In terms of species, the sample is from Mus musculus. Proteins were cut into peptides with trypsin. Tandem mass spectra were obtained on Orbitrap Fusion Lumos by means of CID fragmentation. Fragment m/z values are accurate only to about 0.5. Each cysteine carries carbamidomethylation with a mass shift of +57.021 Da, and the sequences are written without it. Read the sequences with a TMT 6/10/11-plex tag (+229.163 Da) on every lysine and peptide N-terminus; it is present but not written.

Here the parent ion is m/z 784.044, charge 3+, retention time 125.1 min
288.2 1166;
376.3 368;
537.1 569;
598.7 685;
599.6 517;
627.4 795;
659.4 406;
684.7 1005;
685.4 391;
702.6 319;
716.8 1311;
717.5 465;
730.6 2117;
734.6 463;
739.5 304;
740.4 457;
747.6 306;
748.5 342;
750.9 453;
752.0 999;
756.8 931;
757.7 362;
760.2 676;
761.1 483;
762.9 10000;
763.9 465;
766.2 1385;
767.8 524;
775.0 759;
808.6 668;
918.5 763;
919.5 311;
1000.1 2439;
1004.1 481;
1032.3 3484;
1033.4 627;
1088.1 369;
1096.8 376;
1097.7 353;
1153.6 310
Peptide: SM(ox)NLRPEEDDVPW(kyn)EDLR
Estimated probability: 20%
Competing matches: SMNLRP(ox)EEDDVPW(kyn)EDLR (20%); another sequence or form (60%)
Localization is not certain.
Fragment matches, taking the likeliest candidate:
288.2 y2
659.4 b9++
716.8 b10++
752.0 y12++
766.2 b11++
918.5 y7
919.5 y7 13C
1032.3 b15++